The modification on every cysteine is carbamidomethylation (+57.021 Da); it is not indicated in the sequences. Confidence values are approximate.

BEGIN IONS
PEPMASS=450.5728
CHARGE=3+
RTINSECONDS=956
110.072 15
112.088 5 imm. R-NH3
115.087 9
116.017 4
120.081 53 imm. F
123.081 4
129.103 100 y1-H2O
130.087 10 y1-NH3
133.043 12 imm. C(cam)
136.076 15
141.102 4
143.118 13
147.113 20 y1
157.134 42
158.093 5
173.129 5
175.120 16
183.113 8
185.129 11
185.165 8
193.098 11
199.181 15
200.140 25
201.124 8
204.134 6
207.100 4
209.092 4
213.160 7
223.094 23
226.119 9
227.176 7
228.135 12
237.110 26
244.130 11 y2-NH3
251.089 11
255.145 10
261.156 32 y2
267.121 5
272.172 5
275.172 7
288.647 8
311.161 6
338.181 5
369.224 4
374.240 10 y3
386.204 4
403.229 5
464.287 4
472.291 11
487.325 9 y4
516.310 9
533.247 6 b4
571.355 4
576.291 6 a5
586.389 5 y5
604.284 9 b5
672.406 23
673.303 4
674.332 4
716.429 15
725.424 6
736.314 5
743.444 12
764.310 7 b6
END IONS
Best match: FDRNACVLINK
Certainty: high
Alternatives: none
From protein: Large ribosomal subunit protein uL14 (rplN, A0A0K2G9V3)
Location: 79-89
Neutral mass: 1348.697 Da

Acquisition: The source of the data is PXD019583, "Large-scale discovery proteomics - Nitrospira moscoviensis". Species: Nitrospira moscoviensis. The sample: strain: M-1; genome: NZ_CP011801.1; material: cells; medium: NOB mineral salts medium with nitrite; setting: membrane bioreactor, steady state; extract: membrane protein fraction (DDM solubilised). The proteins had been digested by trypsin. These spectra were measured on Q Exactive.